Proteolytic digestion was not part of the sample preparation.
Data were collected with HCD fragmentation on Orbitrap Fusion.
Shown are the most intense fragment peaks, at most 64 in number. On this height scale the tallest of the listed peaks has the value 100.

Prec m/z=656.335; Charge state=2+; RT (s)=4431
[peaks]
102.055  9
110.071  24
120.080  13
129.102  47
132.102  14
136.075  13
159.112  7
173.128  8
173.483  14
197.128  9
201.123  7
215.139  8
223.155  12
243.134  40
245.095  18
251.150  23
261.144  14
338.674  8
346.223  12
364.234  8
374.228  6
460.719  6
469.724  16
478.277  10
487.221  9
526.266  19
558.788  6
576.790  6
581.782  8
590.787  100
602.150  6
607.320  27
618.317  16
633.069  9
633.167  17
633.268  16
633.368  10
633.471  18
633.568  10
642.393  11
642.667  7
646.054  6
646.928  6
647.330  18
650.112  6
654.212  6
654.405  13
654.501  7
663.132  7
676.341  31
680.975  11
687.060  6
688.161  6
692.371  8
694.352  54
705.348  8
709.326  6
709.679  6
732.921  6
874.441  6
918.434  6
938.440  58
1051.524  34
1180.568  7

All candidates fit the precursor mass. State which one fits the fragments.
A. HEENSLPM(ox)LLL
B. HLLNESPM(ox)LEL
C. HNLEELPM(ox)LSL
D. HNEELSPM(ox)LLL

Chosen: B (HLLNESPM(ox)LEL). The b and y ions that match come to 3 for A, 16 for B, 3 for C and 3 for D.

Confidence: secure, 99%
Marked peaks: 102.055 [Imm-E] | 110.071 [Imm-H] | 132.102 [y(1)] | 223.155 [a(2)] | 243.134 [y(2)-H2O] | 245.095 [int. PM(ox)] | 251.150 [b(2)] | 261.144 [y(2)] | 338.674 [b(6)-H2O^2] | 346.223 [b(3)-H2O] | 364.234 [b(3)] | 374.228 [y(3)] | 460.719 [b(8)-H2O^2] | 469.724 [b(8)^2] | 478.277 [b(4)] | 487.221 [int. PM(ox)LE] | 526.266 [b(9)^2] | 581.782 [b(10)-H2O^2] | 590.787 [b(10)^2] | 607.320 [b(5)] | 618.317 [y(5)] | 647.330 [parent-H2O^2] | 676.341 [b(6)-H2O] | 694.352 [b(6)] | 705.348 [y(6)] | 874.441 [b(8)-CH4SO] | 938.440 [b(8)] | 1051.524 [b(9)] | 1180.568 [b(10)]